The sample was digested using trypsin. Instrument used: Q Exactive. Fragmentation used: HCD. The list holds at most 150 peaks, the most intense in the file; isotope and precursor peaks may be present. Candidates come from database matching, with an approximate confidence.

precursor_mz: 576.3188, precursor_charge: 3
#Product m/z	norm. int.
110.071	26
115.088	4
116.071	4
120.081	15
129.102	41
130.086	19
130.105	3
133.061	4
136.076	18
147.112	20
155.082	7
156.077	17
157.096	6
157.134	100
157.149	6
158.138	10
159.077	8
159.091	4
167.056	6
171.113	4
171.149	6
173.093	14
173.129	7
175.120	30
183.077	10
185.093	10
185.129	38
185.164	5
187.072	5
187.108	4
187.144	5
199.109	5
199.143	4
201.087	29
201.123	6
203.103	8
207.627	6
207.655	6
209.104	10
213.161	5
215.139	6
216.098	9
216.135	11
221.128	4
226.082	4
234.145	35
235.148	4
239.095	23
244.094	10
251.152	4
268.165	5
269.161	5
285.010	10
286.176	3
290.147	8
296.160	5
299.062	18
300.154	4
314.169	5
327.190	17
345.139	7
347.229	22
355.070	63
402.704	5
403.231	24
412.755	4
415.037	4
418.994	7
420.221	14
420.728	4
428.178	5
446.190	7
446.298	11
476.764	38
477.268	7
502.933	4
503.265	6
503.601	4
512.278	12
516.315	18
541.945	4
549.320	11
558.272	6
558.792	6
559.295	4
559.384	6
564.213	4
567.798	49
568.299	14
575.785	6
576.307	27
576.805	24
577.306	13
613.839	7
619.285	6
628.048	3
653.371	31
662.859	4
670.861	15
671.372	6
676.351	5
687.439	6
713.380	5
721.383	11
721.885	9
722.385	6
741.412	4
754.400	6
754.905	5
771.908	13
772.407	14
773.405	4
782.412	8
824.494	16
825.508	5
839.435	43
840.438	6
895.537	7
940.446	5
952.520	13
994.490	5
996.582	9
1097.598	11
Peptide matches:
1. ALTTNETTAHQLVLSK: 99%
Modified residues: none | Chemical formula: C74H127N21O26 | Matched intensity: 35% | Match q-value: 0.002 | Order not shown by the fragments: A1-L2
Annotation: 110.071 imm. H, 129.102 y1-H2O, 130.086 y1-NH3, 130.105 y1-H2O isotope, 147.112 y1, 157.134 a2, 158.138 a2 isotope, 185.129 b2, 215.139 y4-NH3++, 216.135 y2-H2O, 234.145 y2, 235.148 y2 isotope, 268.165 b3-H2O, 286.176 b3, 345.139 int TNE, 347.229 y3, 412.755 y7++, 446.190 int TTNE, 446.298 y4, 549.320 y10++, 559.384 y5, 613.839 y11++, 670.861 y12++, 687.439 y6, 721.383 y13++, 721.885 y13++ isotope, 722.385 y13++ 2nd isotope, 771.908 y14++, 772.407 y14++ isotope, 782.412 b15-NH3++, 824.494 y7, 895.537 y8, 996.582 y9